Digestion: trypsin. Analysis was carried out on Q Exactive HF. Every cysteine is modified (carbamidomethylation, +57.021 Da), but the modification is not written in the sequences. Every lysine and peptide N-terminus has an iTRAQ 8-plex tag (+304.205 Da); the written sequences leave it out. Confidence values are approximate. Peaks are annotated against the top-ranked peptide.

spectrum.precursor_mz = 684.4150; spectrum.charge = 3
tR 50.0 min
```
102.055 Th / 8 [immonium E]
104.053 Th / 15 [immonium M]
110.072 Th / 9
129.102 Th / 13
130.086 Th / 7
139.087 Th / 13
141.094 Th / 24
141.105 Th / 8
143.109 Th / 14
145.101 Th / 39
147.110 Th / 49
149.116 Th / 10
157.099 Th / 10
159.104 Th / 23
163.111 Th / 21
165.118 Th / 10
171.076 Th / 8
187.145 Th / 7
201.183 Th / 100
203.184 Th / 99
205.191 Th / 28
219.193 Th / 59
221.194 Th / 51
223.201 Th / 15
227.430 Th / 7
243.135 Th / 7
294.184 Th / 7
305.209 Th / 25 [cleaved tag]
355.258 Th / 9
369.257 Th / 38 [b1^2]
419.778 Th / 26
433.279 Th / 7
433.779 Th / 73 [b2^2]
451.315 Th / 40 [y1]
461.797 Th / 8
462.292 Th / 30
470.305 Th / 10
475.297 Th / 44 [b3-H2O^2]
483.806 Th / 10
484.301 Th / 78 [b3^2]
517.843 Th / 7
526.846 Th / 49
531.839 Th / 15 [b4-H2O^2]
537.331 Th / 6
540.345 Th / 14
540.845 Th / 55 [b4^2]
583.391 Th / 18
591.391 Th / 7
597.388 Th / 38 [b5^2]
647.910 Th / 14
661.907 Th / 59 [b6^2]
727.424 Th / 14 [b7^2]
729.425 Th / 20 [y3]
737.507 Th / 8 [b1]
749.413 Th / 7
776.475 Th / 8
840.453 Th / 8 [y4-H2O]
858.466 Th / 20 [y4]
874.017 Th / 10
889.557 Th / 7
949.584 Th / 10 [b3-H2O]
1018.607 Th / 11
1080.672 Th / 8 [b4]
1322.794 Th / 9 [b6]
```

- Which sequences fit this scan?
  {"KETLLEMFK": "secure, 99%"}

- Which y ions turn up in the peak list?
  y1, y3 and y4.